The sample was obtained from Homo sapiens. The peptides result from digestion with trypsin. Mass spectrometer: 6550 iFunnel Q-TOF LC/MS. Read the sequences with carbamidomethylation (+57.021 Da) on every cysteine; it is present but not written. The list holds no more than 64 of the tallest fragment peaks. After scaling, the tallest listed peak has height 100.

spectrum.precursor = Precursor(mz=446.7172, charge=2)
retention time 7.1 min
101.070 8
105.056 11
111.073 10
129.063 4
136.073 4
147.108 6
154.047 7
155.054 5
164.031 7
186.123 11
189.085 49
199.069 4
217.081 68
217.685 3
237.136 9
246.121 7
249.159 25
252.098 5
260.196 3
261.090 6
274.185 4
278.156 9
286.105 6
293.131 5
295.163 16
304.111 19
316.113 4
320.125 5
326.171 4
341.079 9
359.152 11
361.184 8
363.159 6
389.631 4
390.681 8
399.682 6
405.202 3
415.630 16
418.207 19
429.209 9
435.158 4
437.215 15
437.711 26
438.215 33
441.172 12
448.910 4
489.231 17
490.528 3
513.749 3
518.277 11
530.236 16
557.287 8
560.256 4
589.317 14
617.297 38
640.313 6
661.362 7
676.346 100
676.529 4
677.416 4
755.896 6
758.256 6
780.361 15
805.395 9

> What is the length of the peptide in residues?
Its length is 8 residues.

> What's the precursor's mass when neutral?
Subtract 1.00728 from the m/z and multiply the result by 2: 891.420 Da.

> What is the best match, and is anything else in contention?
- SESAEELK (99%)

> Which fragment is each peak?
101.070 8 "unassigned"
105.056 11 "unassigned"
111.073 10 "unassigned"
129.063 4 "unassigned"
136.073 4 "unassigned"
147.108 6 "unassigned"
154.047 7 "unassigned"
155.054 5 "unassigned"
164.031 7 "unassigned"
186.123 11 "unassigned"
189.085 49 "a2"
199.069 4 "b2-H2O"
217.081 68 "b2"
217.685 3 "unassigned"
237.136 9 "unassigned"
246.121 7 "unassigned"
249.159 25 "unassigned"
252.098 5 "unassigned"
260.196 3 "y2"
261.090 6 "unassigned"
274.185 4 "unassigned"
278.156 9 "unassigned"
286.105 6 "b3-H2O"
293.131 5 "unassigned"
295.163 16 "y5++"
304.111 19 "b3"
316.113 4 "unassigned"
320.125 5 "unassigned"
326.171 4 "unassigned"
341.079 9 "unassigned"
359.152 11 "unassigned"
361.184 8 "unassigned"
363.159 6 "unassigned"
389.631 4 "unassigned"
390.681 8 "unassigned"
399.682 6 "unassigned"
405.202 3 "unassigned"
415.630 16 "unassigned"
418.207 19 "unassigned"
429.209 9 "unassigned"
435.158 4 "unassigned"
437.215 15 "unassigned"
437.711 26 "p-H2O++"
438.215 33 "unassigned"
441.172 12 "unassigned"
448.910 4 "unassigned"
489.231 17 "unassigned"
490.528 3 "unassigned"
513.749 3 "unassigned"
518.277 11 "y4"
530.236 16 "unassigned"
557.287 8 "unassigned"
560.256 4 "unassigned"
589.317 14 "y5"
617.297 38 "unassigned"
640.313 6 "unassigned"
661.362 7 "unassigned"
676.346 100 "y6"
676.529 4 "unassigned"
677.416 4 "unassigned"
755.896 6 "unassigned"
758.256 6 "unassigned"
780.361 15 "unassigned"
805.395 9 "y7"

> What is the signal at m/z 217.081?
m/z 217.081, ion b2, the first 2 residues (SE), charge 1+.